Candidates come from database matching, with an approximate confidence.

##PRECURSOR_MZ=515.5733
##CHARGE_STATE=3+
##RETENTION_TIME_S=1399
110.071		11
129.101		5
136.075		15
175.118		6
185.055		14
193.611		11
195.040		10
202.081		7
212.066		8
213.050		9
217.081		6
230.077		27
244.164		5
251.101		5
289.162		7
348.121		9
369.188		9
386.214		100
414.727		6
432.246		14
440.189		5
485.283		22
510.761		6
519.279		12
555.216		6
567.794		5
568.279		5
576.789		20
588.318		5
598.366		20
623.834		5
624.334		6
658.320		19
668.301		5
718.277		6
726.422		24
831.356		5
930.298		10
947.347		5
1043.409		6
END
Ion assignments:
| m/z | ion |
|---|---|
| 110.071 | immonium H |
| 136.075 | immonium Y |
| 175.118 | y1 |
| 193.611 | y4++ |
| 202.081 | a2 |
| 212.066 | b2-H2O |
| 213.050 | b2-NH3 |
| 230.077 | b2 |
| 289.162 | y3 |
| 369.188 | y4-NH3 |
| 386.214 | y4 |
| 432.246 | y8++ |
| 440.189 | internal SSHQ |
| 485.283 | y5 |
| 510.761 | y10-NH3++ |
| 519.279 | y10++ |
| 568.279 | y11-NH3++ |
| 576.789 | y11++ |
| 598.366 | y6 |
| 658.320 | y12++ |
| 726.422 | y7 |
| 947.347 | b8 |
| 1043.409 | b9-NH3 |
Possible sequences:
1) DNYDSSHQIVPGGR, 99%
Mods: none | Chemical formula: C64H97N21O24 | Calculated monoisotopic mass: 1543.7015 Da | Precursor mass error: -2.2 ppm

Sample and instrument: Conditions of this sample: run type: standard. Fragmentation mode: HCD. These are synthetic peptides, not a digest.